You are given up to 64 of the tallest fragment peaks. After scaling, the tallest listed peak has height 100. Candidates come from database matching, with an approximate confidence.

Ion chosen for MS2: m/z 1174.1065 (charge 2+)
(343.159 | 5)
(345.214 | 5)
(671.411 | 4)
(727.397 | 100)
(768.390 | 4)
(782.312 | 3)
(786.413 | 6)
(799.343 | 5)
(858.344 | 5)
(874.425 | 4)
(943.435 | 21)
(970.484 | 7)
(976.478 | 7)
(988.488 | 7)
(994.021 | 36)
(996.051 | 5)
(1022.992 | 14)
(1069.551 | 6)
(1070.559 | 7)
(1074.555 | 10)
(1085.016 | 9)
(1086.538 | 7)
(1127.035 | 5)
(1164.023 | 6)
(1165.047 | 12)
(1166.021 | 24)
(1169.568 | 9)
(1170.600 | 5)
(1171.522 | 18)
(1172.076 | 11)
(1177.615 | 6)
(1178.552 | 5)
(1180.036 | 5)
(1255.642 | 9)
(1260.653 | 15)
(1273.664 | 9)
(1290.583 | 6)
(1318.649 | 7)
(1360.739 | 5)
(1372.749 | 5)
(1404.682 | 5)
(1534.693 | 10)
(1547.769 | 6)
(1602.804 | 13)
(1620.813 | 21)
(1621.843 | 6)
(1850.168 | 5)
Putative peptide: SSSVPASGLTTVSVVTM[+15.9949]PPGLSEK
Estimated probability: 0.90
Mods: oxidation on M17; Theoretical neutral mass: 2346.1988 Da; Bonds covered: 8 of 23; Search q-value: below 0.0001; Observed mass: 2346.198 Da; Order not fixed by the main ion series: S1-V4, P5-L9, S13-V14, P18-K24
Fragment matches:
727.397: y7
874.425: y8 +M[+15.9949]
1074.555: y10 +VT
1260.653: y12 +SV
994.021: y20 2+
786.413: b9
988.488: b11 +TT
1273.664: b14 +VSV
1372.749: b15 +V
1620.813: b17 +TM[+15.9949]
343.159: b4-H2O
768.390: b9-H2O
970.484: b11-H2O
1069.551: b12-H2O
1255.642: b14-H2O
1602.804: b17-H2O
1070.559: b12-H2O M+1
Another precursor seems to contribute: NVYYC[+57.0215]VGTAYVLPEENEPTK (2+), giving y3 345.214, b6 799.343, y8 943.435, b11 1290.583, y11 1318.649

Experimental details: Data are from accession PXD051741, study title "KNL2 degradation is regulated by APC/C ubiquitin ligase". The analysed material came from Arabidopsis thaliana. Recorded for this sample: extract: IgG bead affinity purification, in-gel tryptic digest. The peptides result from digestion with trypsin. Spectra from maXis.